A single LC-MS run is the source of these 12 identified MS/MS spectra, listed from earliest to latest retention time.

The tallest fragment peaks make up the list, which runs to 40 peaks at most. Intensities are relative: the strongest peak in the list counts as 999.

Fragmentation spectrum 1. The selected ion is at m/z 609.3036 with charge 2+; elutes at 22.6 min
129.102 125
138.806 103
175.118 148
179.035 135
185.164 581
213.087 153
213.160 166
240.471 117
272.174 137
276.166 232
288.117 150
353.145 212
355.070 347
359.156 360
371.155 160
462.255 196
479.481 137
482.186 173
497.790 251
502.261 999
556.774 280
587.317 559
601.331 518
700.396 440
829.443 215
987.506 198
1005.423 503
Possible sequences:
1. ETGTEVVPETR [0.99]
Assigned peaks:
- 175.118: y1
- 213.087: b2-H2O
- 276.166: y2
- 288.117: b3
- 371.155: b4-H2O
- 502.261: y4
- 601.331: y5
- 700.396: y6
- 829.443: y7
- 987.506: y9

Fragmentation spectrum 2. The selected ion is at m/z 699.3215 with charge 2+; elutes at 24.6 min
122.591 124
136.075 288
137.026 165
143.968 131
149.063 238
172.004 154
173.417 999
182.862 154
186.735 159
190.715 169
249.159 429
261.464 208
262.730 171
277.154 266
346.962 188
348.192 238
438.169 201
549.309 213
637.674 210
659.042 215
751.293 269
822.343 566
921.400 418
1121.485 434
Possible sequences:
1. YLAEVAC[+58.0055]GDDRK [0.90]
Assigned peaks:
- 136.075: imm(Y)
- 249.159: a2
- 277.154: b2
- 348.192: b3
- 751.293: y6
- 822.343: y7
- 921.400: y8
- 1121.485: y10

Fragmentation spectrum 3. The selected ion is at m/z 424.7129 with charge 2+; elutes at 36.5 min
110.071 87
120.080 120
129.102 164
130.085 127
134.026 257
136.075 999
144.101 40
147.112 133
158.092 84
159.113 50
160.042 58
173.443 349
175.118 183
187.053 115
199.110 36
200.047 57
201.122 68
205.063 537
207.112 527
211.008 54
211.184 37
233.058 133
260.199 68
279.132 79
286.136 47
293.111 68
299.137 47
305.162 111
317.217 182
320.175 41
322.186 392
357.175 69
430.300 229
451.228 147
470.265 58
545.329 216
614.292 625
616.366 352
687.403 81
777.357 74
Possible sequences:
1. C[+58.0055]AADLGLK [0.90]
Assigned peaks:
- 129.102: y1-H2O
- 130.085: y1-NH3
- 134.026: a1
- 147.112: y1
- 205.063: a2
- 233.058: b2
- 260.199: y2
- 317.217: y3
- 357.175: internal ADLG
- 430.300: y4
- 545.329: y5
- 616.366: y6
- 687.403: y7

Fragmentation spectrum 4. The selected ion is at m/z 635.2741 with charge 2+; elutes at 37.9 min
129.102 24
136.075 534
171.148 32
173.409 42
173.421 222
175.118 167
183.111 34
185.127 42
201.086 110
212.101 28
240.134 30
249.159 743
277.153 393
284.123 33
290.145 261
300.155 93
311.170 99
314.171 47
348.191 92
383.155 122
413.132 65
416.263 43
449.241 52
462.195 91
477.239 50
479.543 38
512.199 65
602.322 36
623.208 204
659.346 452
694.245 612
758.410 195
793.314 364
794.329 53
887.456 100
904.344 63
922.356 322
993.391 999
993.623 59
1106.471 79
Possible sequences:
1. YLAEVAC[+58.0055]GDDR [0.90]
Assigned peaks:
- 136.075: imm(Y)
- 175.118: y1
- 185.127: internal LA
- 201.086: internal AE
- 249.159: a2
- 277.153: b2
- 290.145: y2
- 300.155: internal AEV
- 314.171: internal LAE
- 348.191: b3
- 449.241: a4
- 462.195: y4
- 477.239: b4
- 623.208: y5
- 694.245: y6
- 793.314: y7
- 904.344: y8-H2O
- 922.356: y8
- 993.391: y9
- 1106.471: y10

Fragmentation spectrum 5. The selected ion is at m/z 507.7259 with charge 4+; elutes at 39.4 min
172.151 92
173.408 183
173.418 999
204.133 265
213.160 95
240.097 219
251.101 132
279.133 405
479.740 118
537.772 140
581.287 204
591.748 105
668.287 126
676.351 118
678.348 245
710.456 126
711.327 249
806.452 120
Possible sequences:
1. EQADYC[+58.0055]VSHMKPYVDGK [0.90]
Assigned peaks:
- 204.133: y2
- 240.097: b2-H2O
- 537.772: y9++
- 581.287: y5
- 678.348: y6
- 711.327: y12++
- 806.452: y7

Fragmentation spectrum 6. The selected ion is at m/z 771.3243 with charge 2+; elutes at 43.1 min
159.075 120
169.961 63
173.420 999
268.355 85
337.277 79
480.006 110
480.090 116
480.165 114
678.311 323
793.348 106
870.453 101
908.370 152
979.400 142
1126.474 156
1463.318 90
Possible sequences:
1. SAAGEFADDPC[+58.0055]SSVK [0.90]
Assigned peaks:
- 159.075: b2
- 678.311: y6
- 793.348: y7
- 908.370: y8
- 979.400: y9
- 1126.474: y10

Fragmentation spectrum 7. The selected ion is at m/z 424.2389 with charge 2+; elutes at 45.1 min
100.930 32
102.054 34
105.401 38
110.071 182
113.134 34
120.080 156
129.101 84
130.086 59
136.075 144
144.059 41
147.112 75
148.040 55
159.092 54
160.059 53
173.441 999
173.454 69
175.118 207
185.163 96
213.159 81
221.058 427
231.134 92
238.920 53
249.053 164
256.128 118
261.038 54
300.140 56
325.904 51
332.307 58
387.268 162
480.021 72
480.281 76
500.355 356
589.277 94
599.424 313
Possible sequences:
1. SC[+58.0055]VIVIR [0.90]
Assigned peaks:
- 175.118: y1
- 221.058: a2
- 249.053: b2
- 387.268: y3
- 500.355: y4
- 599.424: y5

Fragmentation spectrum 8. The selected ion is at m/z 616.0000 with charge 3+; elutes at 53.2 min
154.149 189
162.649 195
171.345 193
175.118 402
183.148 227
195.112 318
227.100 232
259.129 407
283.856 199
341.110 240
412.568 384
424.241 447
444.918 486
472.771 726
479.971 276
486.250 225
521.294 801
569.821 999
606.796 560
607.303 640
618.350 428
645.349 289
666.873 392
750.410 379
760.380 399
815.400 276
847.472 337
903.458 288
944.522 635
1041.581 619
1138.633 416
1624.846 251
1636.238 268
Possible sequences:
1. SSEPLPPPPPPPHVELR [0.90]
Assigned peaks:
- 175.118: y1
- 195.112: internal PP
- 227.100: internal EP
- 424.241: y7++
- 472.771: y8++
- 521.294: y9++
- 569.821: y10++
- 618.350: y11++
- 666.873: y12++
- 847.472: y7
- 944.522: y8
- 1041.581: y9
- 1138.633: y10

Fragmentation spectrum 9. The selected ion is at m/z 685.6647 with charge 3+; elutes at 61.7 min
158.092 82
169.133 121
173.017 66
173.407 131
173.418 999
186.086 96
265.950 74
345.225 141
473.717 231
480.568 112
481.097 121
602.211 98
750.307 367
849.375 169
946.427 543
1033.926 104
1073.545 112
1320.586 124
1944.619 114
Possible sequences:
1. NALVSHLDGTTPVC[+58.0055]EDIGR [0.90]
Assigned peaks:
- 158.092: a2
- 186.086: b2
- 345.225: y3
- 473.717: y8++
- 602.211: internal PVC[+58.0055]ED
- 750.307: y6
- 849.375: y7
- 946.427: y8

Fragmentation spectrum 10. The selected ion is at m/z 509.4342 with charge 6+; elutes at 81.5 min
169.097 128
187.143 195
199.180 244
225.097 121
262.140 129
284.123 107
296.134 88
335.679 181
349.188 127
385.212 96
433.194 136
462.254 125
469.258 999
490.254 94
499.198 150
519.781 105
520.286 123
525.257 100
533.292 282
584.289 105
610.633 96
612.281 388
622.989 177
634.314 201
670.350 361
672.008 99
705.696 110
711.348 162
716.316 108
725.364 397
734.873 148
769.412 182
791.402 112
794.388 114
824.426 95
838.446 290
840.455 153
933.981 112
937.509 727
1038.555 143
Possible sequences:
1. LLSHC[+58.0055]LLVTLASHHPADFTPAVHASLDK [0.90]
Assigned peaks:
- 169.097: internal PA
- 199.180: a2
- 225.097: internal SH
- 262.140: y2
- 284.123: internal PAD
- 296.134: internal ASH
- 335.679: y6++
- 385.212: y7++
- 433.194: internal ASHH
- 462.254: y4
- 469.258: b8++
- 490.254: y14+++
- 499.198: internal LSHC[+58.0055]
- 519.781: b9++
- 520.286: b9++ isotope
- 533.292: y5
- 610.633: y17+++
- 612.281: b5
- 622.989: b17+++
- 634.314: y18+++
- 670.350: y6
- 672.008: b18+++
- 705.696: b19+++
- 725.364: b6
- 734.873: y14++
- 769.412: y7
- 794.388: y15-H2O++
- 838.446: b7
- 840.455: y8
- 933.981: b17++
- 937.509: b8
- 1038.555: b9

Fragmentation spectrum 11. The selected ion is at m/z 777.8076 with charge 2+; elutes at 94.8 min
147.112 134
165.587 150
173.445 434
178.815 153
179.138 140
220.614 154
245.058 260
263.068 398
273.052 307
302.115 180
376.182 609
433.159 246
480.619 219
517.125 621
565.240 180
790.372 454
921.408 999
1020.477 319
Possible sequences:
1. EC[+58.0055]EDVMDWINDK [0.90]
Assigned peaks:
- 147.112: y1
- 263.068: a2
- 273.052: b2-H2O
- 376.182: y3
- 517.125: b4-H2O
- 790.372: y6
- 921.408: y7
- 1020.477: y8

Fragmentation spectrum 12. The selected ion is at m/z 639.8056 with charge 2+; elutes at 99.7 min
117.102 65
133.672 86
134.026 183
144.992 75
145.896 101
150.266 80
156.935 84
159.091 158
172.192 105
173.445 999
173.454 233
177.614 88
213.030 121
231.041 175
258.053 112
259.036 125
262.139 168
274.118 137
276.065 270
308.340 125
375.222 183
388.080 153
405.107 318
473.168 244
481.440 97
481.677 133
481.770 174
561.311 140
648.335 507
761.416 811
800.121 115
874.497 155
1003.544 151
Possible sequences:
1. C[+58.0055]NEIISWLDK [0.90]
Assigned peaks:
- 134.026: a1
- 159.091: imm(W)
- 258.053: b2-H2O
- 259.036: b2-NH3
- 262.139: y2
- 274.118: internal SW
- 276.065: b2
- 375.222: y3
- 388.080: b3-NH3
- 405.107: b3
- 561.311: y4
- 648.335: y5
- 761.416: y6
- 874.497: y7
- 1003.544: y8

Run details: The sample is from Mus musculus. Sample details: genotype: Rab27a/b double heterozygous; time: 3 months of age. Enzyme: trypsin. Mass spectrometer used: Orbitrap Fusion.